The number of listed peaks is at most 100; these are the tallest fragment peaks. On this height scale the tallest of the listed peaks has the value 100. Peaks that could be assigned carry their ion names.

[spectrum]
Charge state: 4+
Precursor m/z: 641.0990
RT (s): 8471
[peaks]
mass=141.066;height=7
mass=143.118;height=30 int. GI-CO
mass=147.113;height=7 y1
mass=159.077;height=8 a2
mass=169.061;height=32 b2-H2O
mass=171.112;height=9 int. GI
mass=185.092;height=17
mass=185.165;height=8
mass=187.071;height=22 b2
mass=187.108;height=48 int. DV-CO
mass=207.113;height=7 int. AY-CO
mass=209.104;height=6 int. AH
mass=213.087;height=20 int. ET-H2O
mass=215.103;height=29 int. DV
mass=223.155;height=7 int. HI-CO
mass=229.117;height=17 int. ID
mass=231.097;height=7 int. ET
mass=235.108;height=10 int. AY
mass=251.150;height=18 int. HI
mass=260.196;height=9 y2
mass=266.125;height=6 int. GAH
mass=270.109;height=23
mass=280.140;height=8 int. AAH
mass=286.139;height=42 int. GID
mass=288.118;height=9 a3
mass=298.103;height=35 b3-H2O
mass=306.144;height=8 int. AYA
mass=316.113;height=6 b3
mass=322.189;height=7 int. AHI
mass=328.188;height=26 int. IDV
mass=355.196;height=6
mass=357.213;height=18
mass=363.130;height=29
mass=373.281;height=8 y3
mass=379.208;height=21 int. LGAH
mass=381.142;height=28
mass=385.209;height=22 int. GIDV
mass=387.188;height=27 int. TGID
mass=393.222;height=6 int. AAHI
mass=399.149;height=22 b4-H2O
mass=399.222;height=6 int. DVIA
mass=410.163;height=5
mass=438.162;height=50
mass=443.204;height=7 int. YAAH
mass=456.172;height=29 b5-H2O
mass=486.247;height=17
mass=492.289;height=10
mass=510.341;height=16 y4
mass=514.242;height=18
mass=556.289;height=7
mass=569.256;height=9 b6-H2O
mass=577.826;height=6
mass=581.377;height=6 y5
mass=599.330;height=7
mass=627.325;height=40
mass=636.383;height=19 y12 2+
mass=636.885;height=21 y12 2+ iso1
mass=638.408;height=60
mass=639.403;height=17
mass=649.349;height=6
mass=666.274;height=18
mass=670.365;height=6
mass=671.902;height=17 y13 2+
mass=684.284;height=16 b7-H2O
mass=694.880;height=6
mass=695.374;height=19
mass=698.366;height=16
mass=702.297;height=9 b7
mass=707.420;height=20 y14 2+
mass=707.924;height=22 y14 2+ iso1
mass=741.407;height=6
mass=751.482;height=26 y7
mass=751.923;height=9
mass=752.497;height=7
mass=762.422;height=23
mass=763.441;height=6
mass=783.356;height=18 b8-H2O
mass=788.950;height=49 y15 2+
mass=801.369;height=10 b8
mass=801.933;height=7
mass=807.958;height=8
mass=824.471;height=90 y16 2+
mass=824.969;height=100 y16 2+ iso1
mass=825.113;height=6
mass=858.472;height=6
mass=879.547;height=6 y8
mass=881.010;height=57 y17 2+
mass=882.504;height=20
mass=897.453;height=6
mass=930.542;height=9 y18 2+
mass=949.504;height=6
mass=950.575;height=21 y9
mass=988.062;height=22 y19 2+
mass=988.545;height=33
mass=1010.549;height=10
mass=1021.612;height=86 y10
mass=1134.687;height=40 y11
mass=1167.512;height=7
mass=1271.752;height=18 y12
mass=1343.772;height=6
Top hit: EGETGIDVIAYAAHIAAQLGAHIIK (confidence 99%)
Chemical formula: C115H185N31O35
Monoisotopic mass: 2560.3649 Da
Precursor mass error: +0.8 ppm
Bonds covered: 20 of 24
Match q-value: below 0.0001
Protein's organism: Bdellovibrio bacteriovorus

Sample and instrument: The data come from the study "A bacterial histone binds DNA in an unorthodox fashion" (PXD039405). Experimental condition: organism: Bdellovibrio bacteriovorus; material: cells; extract: whole cell extract; method: Q Exactive, HCD, 120 min gradient. The peptides result from digestion with trypsin. Note that fragmentation was by HCD.